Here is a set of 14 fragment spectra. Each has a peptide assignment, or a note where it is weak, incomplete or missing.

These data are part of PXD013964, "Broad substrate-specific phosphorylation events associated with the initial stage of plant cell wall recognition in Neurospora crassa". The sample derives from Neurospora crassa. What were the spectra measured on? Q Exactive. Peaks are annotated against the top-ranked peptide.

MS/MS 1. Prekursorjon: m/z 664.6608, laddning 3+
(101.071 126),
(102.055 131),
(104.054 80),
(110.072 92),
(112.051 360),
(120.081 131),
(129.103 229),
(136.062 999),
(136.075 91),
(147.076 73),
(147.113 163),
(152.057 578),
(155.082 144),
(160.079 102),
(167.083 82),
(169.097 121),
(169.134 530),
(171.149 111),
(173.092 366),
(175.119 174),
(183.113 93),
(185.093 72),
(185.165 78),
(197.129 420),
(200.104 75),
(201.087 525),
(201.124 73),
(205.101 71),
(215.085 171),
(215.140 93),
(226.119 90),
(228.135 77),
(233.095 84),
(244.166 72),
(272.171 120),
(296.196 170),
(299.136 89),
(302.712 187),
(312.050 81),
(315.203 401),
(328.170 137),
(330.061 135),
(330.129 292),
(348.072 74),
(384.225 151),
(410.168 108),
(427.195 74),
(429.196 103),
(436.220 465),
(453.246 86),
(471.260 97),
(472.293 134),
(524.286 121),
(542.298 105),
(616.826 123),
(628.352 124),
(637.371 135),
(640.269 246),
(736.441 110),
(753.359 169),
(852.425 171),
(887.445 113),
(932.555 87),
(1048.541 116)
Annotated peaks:
y1+ +K	147.113
y3+ +PA	315.203
y6+ +ASS(+79.97)	640.269
y7+ +L	753.359
y8+ +V	852.425
y10+ +PV	1048.541
b2+ +AE	201.087
b3+ +E	330.129
b4+ +V	429.196
y1-H2O+	129.103
y2-NH3+	201.124
y4-H3PO4+	384.225
y5-H3PO4+	471.260
y6-H3PO4+	542.298
y18-H2O++	887.445
a2+	173.092
internal PVV	296.196
immonium Q	101.071
immonium E	102.055
Suggested sequence: AEEVQGSATAPVVLASS(+79.97)PAK (very likely); alternatively AEEVQGSATAPVVLAS(+79.97)SPAK (long shot)
Mass error: -0.3 ppm; Explained intensity: 33%

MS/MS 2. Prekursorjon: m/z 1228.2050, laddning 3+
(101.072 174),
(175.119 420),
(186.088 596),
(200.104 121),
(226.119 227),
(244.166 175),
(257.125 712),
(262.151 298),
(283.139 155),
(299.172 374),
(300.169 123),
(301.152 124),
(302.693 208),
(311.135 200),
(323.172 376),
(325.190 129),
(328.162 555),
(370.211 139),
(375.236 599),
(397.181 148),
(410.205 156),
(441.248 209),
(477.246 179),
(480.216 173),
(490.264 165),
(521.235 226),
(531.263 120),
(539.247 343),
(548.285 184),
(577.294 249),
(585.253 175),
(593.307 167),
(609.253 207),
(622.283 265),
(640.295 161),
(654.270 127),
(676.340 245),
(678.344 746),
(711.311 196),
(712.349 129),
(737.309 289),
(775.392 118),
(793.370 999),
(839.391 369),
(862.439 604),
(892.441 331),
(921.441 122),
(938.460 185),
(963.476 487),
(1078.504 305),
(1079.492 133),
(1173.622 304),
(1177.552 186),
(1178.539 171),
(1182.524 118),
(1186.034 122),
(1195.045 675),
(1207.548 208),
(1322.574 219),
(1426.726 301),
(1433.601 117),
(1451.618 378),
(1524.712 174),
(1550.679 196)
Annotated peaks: no ion series assigned
Suggested sequence: no peptide assigned

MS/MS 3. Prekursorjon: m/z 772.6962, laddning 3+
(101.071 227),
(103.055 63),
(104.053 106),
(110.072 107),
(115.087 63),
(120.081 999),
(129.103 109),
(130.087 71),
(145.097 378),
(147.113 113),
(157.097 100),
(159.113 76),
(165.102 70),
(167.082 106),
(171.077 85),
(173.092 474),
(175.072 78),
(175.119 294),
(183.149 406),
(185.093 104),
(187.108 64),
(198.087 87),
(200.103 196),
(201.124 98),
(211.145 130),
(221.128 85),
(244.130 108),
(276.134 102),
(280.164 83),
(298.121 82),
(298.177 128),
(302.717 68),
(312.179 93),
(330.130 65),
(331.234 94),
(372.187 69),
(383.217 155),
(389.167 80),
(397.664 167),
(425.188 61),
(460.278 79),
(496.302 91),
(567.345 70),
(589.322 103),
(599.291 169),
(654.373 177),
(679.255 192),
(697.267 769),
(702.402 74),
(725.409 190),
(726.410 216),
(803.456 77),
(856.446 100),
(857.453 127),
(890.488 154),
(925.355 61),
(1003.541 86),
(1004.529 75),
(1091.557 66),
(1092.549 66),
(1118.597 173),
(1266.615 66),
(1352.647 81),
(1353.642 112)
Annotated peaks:
y1+ +K	147.113
y3+ +AL	331.234
y4+ +E	460.278
y5+ +E	589.322
y6+ +I	702.402
y7+ +T	803.456
y8+ +S	890.488
y10+ +DL	1118.597
b6+	697.267
b7++ +P	397.664
b8+ +M	925.355
y1-H2O+	129.103
y1-NH3+	130.087
b6-H3PO4+	599.291
b6-H2O+	679.255
internal EEA	330.130
internal SSVD	389.167
immonium M	104.053
Suggested sequence: RTS(+79.97)ASNPMSSVDLSTIEEALK (toss-up); alternatively RT(+79.97)SASNPMSSVDLSTIEEALK (long shot); alternatively RTSAS(+79.97)NPMSSVDLSTIEEALK (long shot)

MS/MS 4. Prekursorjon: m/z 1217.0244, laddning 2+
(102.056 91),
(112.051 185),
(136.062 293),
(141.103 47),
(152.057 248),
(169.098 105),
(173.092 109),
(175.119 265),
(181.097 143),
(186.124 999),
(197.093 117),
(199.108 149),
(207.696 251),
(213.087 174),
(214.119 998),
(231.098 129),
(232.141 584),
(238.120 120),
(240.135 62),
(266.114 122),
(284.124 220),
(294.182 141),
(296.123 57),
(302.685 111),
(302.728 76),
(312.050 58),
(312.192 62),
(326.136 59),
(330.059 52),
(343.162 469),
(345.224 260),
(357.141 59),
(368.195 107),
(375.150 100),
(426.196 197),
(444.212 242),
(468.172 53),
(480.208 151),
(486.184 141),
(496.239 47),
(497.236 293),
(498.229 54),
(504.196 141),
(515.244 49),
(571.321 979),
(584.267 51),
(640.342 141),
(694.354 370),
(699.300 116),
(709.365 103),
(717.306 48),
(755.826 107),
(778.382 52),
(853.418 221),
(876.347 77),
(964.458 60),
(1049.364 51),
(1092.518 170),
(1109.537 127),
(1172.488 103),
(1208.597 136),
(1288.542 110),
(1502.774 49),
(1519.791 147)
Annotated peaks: no ion series assigned
Suggested sequence: unknown

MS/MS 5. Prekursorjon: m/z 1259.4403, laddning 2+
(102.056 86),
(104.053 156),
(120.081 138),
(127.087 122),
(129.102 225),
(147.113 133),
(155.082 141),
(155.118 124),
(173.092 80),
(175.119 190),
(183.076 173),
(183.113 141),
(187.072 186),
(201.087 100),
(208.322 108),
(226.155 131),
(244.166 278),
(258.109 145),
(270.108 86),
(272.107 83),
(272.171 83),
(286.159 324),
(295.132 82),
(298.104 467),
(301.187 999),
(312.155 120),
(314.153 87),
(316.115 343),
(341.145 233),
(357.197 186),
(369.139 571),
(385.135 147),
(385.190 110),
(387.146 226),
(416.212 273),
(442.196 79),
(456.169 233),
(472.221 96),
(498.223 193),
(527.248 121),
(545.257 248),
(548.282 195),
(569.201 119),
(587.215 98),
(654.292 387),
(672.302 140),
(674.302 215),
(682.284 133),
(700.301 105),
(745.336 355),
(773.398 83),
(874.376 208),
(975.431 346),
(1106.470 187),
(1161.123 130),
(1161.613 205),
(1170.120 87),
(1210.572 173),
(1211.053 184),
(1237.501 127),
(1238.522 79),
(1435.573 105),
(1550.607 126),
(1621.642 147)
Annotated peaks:
y1+ +K	147.113
y2+ +P	244.166
y3+ +G	301.187
y4+ +D	416.212
y5+ +E	545.257
y6+ +E	674.302
y7+ +A	745.336
y8+ +E	874.376
y9+ +T	975.431
y10+ +M	1106.470
y11+ +M	1237.501
b2+ +EA	201.087
b3+ +D	316.115
b4+ +A	387.146
y1-H2O+	129.102
y2-H2O+	226.155
y5-H2O+	527.248
y13-H3PO4+	1435.573
y14-H3PO4+	1550.607
y15-H3PO4+	1621.642
b2-H2O+	183.076
b3-H2O+	298.104
b4-H2O+	369.139
b6-H3PO4+	587.215
b7-H3PO4+	700.301
a1+	102.056
a2+	173.092
internal GP-CO	127.087
internal GP	155.082
internal AD	187.072
internal ADA	258.109
internal DGP	270.108
immonium M	104.053
y11+ 13C	1238.522
Suggested sequence: EADAMS(+79.97)IADT(+79.97)DMMTEAEEDGPK selected as M+1 (near certain)
Explained intensity: 62%

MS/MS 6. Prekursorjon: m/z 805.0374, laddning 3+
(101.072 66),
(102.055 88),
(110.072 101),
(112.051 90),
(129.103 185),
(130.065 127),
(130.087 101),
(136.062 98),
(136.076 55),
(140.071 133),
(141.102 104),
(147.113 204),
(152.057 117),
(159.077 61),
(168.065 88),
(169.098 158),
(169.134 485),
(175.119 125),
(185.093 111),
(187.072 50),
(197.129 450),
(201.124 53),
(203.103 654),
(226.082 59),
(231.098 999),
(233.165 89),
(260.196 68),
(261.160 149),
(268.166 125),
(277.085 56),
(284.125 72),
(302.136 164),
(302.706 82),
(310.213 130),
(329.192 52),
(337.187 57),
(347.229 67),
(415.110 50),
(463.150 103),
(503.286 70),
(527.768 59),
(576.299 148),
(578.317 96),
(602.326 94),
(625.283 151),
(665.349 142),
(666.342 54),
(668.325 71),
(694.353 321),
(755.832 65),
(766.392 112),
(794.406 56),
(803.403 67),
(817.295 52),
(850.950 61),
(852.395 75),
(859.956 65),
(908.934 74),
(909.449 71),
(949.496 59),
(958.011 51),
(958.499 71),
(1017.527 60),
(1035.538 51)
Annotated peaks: no ion series assigned
Suggested sequence: no reliable match

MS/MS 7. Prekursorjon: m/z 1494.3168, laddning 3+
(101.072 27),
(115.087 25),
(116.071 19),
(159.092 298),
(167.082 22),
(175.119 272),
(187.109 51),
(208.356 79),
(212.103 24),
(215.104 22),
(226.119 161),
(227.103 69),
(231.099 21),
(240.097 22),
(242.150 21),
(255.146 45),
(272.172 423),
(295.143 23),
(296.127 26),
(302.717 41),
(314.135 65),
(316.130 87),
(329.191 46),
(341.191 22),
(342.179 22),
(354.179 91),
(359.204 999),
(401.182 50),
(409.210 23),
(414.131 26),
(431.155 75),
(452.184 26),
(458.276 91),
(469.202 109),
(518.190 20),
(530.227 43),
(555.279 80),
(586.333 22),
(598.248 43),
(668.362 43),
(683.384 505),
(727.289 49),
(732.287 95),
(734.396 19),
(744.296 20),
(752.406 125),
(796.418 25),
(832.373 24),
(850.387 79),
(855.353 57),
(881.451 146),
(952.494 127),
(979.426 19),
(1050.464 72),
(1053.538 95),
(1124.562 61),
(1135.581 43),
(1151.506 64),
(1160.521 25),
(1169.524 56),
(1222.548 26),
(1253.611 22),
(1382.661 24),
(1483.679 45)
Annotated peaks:
y1+ +R	175.119
y2+ +P	272.172
y3+ +S	359.204
y4+ +V	458.276
y5+ +Q	586.333
y6+ +P	683.384
y7+ +S(+79.97)	850.387
y8+ +E	979.426
y9+ +A	1050.464
y10+ +T	1151.506
y11+ +A	1222.548
b2+ +DV	215.104
b3+ +W	401.182
b4+ +E	530.227
b6+ +DS	732.287
y2-NH3+	255.146
y3-H2O+	341.191
y3-NH3+	342.179
y7-H3PO4+	752.406
y7-H2O+	832.373
y8-H3PO4+	881.451
y9-H3PO4+	952.494
y10-H3PO4+	1053.538
y11-H3PO4+	1124.562
y12-H3PO4+	1253.611
y21-H3PO4++	1169.524
a2+	187.109
internal PQ	226.119
internal PE	227.103
internal TE	231.099
internal LQ	242.150
internal SPE-H2O	296.127
internal SPE	314.135
internal WE	316.130
internal PQQ	354.179
internal WED	431.155
internal PQQD	469.202
internal WEDS	518.190
internal PESLQ	555.279
internal PQQDE	598.248
internal PESLQL	668.362
internal PQQDEE	727.289
immonium Q	101.072
immonium W	159.092
Suggested sequence: DVWEDSPESLQLQTEVSTPQQDEEQTEEATAES(+79.97)PQVSPR selected as M+1 (long shot); alternatively DVWEDSPESLQLQ(+0.98)TEVSTPQQDEEQTEEATAES(+79.97)PQVSPR (long shot); alternatively DVWEDSPESLQ(+0.98)LQTEVSTPQQDEEQTEEATAES(+79.97)PQVSPR (long shot); alternatively DVWEDSPESLQLQTEVSTPQQ(+0.98)DEEQTEEATAES(+79.97)PQVSPR (long shot)

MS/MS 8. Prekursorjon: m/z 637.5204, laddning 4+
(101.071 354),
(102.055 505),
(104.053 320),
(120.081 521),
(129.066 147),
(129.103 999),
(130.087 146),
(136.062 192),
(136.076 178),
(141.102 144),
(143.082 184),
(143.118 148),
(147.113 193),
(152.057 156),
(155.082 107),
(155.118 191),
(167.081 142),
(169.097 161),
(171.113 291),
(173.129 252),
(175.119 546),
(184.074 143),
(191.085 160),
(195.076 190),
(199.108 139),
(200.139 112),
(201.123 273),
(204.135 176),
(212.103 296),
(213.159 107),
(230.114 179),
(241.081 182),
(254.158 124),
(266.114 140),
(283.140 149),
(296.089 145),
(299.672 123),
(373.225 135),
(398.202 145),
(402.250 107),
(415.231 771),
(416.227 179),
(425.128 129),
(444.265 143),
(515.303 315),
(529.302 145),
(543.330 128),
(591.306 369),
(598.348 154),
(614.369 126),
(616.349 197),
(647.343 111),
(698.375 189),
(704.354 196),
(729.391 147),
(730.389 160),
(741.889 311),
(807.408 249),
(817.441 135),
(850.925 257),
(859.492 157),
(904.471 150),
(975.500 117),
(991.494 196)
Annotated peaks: no ion series assigned
Suggested sequence: unknown

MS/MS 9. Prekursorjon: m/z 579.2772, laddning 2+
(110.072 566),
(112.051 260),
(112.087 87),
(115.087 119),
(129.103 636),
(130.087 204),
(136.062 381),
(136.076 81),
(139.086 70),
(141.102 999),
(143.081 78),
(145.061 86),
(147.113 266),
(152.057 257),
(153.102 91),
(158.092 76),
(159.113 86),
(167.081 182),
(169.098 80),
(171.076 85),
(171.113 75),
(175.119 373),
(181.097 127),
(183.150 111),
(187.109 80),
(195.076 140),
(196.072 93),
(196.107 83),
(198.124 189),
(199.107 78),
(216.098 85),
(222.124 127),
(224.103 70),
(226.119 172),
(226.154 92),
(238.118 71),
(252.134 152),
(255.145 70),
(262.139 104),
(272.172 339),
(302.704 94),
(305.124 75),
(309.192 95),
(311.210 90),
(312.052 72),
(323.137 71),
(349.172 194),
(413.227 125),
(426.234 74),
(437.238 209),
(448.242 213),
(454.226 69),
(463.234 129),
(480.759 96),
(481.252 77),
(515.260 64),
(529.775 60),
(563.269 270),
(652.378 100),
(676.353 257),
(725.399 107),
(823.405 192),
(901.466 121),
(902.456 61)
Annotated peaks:
y1+ +K	147.113
y2+ +D	262.139
y3+ +S	349.172
y4+ +V	448.242
y5+ +D	563.269
y6+ +I	676.353
b2+ +VS	187.109
y1-H2O+	129.103
y1-NH3+	130.087
y8-H3PO4++	437.238
y9-H3PO4++	480.759
b2-H2O+	169.098
a2+	159.113
y9-H3PO4++ 13C	481.252
Suggested sequence: VSS(+79.97)KIDVSDK (very likely)
Mass error: +1.9 ppm; Explained intensity: 27%

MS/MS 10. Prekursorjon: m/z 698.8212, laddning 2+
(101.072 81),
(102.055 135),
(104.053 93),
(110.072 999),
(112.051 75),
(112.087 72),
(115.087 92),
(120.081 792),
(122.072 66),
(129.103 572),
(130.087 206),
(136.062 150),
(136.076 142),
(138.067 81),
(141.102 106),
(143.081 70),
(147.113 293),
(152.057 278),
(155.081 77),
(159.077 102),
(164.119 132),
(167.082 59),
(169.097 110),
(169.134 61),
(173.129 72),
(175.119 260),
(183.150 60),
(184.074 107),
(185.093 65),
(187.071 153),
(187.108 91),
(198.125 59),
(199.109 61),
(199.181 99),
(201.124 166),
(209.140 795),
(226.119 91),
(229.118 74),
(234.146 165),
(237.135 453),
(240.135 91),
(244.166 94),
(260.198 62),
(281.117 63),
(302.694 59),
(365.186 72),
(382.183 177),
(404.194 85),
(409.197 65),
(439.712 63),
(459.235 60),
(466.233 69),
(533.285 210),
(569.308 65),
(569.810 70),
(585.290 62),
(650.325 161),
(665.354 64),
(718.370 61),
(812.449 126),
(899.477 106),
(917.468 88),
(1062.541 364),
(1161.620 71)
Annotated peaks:
y1+ +R	175.119
y4+ +PNF	533.285
b2+ +HV	237.135
y7-H3PO4+	812.449
y8-H3PO4+	899.477
y9-H3PO4+	1062.541
y10-H3PO4+	1161.620
b3-H2O+	382.183
a2+	209.140
internal SP-H2O	167.082
internal SP	185.093
immonium H	110.072
immonium R-NH3	112.087
immonium F	120.081
immonium Y	136.076
Suggested sequence: HVYSPLS(+79.97)PNFR (likely); alternatively HVYS(+79.97)PLSPNFR (long shot)

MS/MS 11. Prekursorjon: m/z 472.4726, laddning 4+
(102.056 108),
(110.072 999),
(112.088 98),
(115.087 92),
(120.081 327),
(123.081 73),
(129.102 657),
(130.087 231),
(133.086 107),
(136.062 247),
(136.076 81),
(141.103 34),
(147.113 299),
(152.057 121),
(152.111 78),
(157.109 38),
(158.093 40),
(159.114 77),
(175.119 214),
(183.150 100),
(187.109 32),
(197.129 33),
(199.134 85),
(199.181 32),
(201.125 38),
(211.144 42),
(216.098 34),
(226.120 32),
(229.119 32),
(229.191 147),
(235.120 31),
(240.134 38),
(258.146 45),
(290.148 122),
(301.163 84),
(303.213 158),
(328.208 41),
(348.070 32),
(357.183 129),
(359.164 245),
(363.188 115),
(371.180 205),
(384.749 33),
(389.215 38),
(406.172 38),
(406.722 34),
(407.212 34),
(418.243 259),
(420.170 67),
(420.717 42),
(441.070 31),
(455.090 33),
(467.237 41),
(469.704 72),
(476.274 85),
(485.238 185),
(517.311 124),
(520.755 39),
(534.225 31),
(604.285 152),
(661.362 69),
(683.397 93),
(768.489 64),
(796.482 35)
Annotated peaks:
y1+ +K	147.113
y2+ +R	303.213
y2++	152.111
y3+ +D	418.243
y4+ +V	517.311
y6+ +GS	661.362
b3+ +GSR	301.163
b7++	420.170
b8++ +V	469.704
b9++ +E	534.225
y1-H2O+	129.102
y1-NH3+	130.087
b5-H3PO4+	467.237
b7-H3PO4++	371.180
b8-H3PO4++	420.717
b9-H3PO4++	485.238
b10-H3PO4++	520.755
internal SV-CO	159.114
internal SV	187.109
internal VE-CO	201.125
internal ASG	216.098
internal VE	229.119
immonium E	102.056
immonium H	110.072
immonium R-NH3	112.088
Suggested sequence: GSRPS(+79.97)HHVEASGSVDRK selected as M+1 (very likely); alternatively GS(+79.97)RPSHHVEASGSVDRK selected as M+1 (long shot)
Explained intensity: 55%

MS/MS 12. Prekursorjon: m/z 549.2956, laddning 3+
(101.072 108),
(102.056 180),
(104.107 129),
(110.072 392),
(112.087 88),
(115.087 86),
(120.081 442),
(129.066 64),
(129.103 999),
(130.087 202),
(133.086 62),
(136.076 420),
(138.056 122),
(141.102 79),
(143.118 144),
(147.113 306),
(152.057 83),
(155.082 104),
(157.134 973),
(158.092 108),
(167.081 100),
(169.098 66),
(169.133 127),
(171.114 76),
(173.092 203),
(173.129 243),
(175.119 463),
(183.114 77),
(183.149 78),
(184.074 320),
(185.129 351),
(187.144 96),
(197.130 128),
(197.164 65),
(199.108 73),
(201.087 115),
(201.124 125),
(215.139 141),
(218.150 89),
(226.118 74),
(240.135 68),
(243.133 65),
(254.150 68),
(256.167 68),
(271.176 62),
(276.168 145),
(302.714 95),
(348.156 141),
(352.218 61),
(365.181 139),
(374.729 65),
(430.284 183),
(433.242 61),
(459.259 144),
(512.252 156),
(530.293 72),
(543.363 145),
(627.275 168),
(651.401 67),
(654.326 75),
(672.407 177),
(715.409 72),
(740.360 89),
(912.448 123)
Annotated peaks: no ion series assigned
Suggested sequence: unidentified

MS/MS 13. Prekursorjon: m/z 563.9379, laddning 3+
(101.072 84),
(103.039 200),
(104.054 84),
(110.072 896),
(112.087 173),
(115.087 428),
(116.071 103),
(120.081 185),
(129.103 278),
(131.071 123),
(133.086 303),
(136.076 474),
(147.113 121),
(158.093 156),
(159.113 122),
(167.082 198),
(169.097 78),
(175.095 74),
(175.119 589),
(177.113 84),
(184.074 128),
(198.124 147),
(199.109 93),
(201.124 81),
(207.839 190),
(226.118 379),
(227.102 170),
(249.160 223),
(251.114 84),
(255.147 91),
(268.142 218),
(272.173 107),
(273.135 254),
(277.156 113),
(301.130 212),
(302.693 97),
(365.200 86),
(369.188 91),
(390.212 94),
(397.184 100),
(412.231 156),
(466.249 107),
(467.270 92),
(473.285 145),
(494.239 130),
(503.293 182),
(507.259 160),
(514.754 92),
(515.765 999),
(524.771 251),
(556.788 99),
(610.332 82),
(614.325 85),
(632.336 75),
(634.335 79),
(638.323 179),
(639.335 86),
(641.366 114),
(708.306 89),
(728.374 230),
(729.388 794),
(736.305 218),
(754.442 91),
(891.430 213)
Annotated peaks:
y1+ +R	175.119
y3+ +SQ	390.212
y4+ +L	503.293
y5+ +E	632.336
y6+ +P	729.388
y6++	365.200
b6+	736.305
y1-NH3+	158.093
y5-H2O+	614.325
b2-H2O+	169.097
b4-H3PO4+	412.231
b5-H3PO4++	255.147
b6-H3PO4+	638.323
a2+	159.113
a6+	708.306
immonium Q	101.072
immonium R-NH3	112.087
b6-H3PO4+ 13C	639.335
Suggested sequence: SVRS(+79.97)PEPQPELSQR (likely); alternatively S(+79.97)VRSPEPQPELSQR (long shot)

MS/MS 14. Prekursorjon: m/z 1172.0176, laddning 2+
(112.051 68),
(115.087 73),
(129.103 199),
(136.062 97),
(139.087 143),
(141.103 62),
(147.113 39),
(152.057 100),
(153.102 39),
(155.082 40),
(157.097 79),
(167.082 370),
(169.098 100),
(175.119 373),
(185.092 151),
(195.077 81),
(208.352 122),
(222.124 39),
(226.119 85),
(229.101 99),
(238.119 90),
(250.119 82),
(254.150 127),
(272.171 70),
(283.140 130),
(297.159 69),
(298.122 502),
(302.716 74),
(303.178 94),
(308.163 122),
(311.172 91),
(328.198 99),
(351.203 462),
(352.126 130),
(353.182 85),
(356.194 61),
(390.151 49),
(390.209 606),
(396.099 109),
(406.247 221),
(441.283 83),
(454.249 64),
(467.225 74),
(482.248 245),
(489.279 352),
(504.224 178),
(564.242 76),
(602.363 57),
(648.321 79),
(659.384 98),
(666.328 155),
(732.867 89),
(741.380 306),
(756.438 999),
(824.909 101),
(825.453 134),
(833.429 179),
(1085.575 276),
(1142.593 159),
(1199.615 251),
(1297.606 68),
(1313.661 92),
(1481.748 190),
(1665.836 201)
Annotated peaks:
y1+ +R	175.119
y2+ +Q	303.178
y3+ +S	390.209
y4+ +V	489.279
y5+ +L	602.363
y6+ +G	659.384
y7+ +P	756.438
y12+	1297.606
b3+ +AIS(+79.97)	352.126
y8-H3PO4+	825.453
y10-H3PO4+	1085.575
y11-H3PO4+	1142.593
y12-H3PO4+	1199.615
y13-H3PO4+	1313.661
y15-H3PO4+	1481.748
y15-H3PO4++	741.380
y17-H3PO4+	1665.836
y17-H3PO4++	833.429
b3-H3PO4+	254.150
b4-H3PO4+	351.203
b5-H3PO4+	482.248
b7-H3PO4+	666.328
internal PA-CO	141.103
internal GP	155.082
internal PS-CO	157.097
internal PS-H2O	167.082
internal PA	169.098
internal PS	185.092
internal PM	229.101
internal PAN	283.140
internal PSPA	353.182
internal S(+79.97)PM	396.099
internal PSPAN	467.225
Suggested sequence: AIS(+79.97)PMPSPANGGPYS(+79.97)PGLVSQR (near certain)
Mass error: +1.7 ppm; Explained intensity: 68%